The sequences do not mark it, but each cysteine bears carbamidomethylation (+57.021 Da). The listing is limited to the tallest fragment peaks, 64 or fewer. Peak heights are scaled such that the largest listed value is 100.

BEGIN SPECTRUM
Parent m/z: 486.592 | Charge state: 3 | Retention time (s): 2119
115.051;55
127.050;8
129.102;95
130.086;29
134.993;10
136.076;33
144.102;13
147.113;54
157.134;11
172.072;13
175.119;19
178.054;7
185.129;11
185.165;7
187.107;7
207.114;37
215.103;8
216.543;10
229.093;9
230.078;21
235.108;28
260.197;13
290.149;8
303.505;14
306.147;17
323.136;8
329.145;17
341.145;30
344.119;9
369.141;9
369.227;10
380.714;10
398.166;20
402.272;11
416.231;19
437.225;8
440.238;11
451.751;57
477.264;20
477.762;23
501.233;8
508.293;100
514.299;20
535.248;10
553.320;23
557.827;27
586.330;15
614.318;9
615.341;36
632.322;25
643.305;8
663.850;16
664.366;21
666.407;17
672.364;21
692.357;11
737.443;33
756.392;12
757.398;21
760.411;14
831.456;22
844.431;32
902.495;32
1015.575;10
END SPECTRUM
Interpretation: GGNDVLAAKDDAAIK - confident
Elemental formula: C61H104N18O23
Calculated mass: 1456.7522 Da
Share of listed intensity explained: 56%
Protein: Peptide ABC transporter substrate-binding protein (KB449_21935, A0ABT6TL90)
Position in protein: 162-176
Measured neutral mass: 1456.754 Da
Labelled peaks: 115.051 b2+, 129.102 y1-H2O+, 130.086 y1-NH3+, 147.113 y1+, 157.134 LA-CO internal, 172.072 GN internal, 185.129 LA internal, 187.107 DV-CO internal, 215.103 DV internal, 229.093 b3+, 230.078 ND internal, 260.197 y2+, 329.145 NDV internal, 344.119 b4+, 380.714 y7++, 402.272 y4+, 416.231 y8++, 451.751 y9++, 508.293 y10++, 557.827 y11++, 614.318 y6-H2O+, 615.341 y12++, 632.322 y6+, 663.850 y13-NH3++, 672.364 y13++, 692.357 y14-NH3++, 831.456 y8+, 902.495 y9+, 1015.575 y10+

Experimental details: The sample is from Cohnella sp. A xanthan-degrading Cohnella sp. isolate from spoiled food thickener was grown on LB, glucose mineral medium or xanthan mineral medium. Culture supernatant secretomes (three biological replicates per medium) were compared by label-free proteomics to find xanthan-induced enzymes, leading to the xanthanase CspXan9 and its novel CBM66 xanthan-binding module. Sample details: strain: 56 VKM B-36720; genome: JAZDQE000000000; material: culture supernatant (secretome); extract: in-gel tryptic digest. The digestion used trypsin. The mass spectrometer used was Q Exactive HF, with HCD as the fragmentation method.